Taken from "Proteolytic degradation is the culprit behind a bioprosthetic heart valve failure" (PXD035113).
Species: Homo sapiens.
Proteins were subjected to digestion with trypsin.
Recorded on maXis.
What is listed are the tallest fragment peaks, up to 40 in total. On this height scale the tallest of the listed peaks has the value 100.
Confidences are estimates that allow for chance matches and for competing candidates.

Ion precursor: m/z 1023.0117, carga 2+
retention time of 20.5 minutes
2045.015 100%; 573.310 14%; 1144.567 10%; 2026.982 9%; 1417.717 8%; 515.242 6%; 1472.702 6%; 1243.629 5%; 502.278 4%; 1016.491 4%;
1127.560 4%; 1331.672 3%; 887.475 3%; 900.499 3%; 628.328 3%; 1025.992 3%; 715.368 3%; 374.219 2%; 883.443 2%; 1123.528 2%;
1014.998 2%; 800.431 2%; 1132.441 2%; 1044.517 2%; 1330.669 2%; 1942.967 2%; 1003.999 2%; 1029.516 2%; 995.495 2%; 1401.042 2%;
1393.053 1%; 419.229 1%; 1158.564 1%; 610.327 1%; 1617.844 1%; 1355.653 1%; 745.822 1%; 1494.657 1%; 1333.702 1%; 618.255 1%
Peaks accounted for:
  374.219 y3+
  502.278 y4+
  515.242 b5+
  573.310 y5+
  610.327 b6-H2O+
  628.328 b6+
  715.368 b7+
  800.431 y7+
  883.443 b9-H2O+
  887.475 y8+
  1029.516 b10+
  1127.560 y10-NH3+
  1144.567 y10+
  1158.564 b11+
  1243.629 y11+
  1330.669 y12+
  1355.653 b13-H2O+
  1417.717 y13+
  1472.702 b14+
  2045.015 p+
Potential peptides:
  TAK[Formyl]DALSSVQESQVAQQAR: tentative
  [Formyl]-TAKDALSSVQESQVAQQAR: speculative
These differ only in where the modification sits.
Organism: Homo sapiens
Neutral mass: 2044.009 Da